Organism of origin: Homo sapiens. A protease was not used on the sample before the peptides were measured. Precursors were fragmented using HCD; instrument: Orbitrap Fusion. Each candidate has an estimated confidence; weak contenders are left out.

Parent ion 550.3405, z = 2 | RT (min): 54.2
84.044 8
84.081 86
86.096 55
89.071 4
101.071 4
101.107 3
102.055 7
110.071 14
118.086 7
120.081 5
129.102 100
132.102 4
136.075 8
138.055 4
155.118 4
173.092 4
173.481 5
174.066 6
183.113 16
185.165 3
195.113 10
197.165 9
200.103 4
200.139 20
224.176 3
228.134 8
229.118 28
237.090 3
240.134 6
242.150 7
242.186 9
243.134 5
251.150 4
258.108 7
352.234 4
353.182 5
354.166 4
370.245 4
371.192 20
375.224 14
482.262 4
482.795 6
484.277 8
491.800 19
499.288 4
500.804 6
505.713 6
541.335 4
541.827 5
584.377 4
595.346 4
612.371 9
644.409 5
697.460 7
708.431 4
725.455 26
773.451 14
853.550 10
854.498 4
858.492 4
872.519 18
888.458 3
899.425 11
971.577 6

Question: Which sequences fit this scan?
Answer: KLQELIKEV
Posterior probability: 99%

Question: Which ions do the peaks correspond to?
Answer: 84.044: imm. E-H2O; 84.081: imm. K-NH3; 86.096: imm. L/I; 101.071: imm. Q; 101.107: a1; 102.055: imm. E; 118.086: y1; 224.176: b2-H2O; 229.118: y2-H2O; 242.186: b2; 352.234: b3-H2O; 353.182: int LQE-H2O; 370.245: b3; 371.192: int LQE; 375.224: y3; 482.262: b4-NH3; 482.795: b8-H2O^2; 484.277: int LQEL; 491.800: b8^2; 499.288: b4; 541.335: parent-H2O^2; 541.827: parent-NH3^2; 584.377: a5; 595.346: b5-NH3; 612.371: b5; 697.460: a6; 708.431: b6-NH3; 725.455: b6; 853.550: b7; 858.492: y7; 971.577: y8

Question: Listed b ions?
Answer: b2, b3, b4, b5, b6, b7 and b8.

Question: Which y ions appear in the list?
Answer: y1, y3, y7 and y8.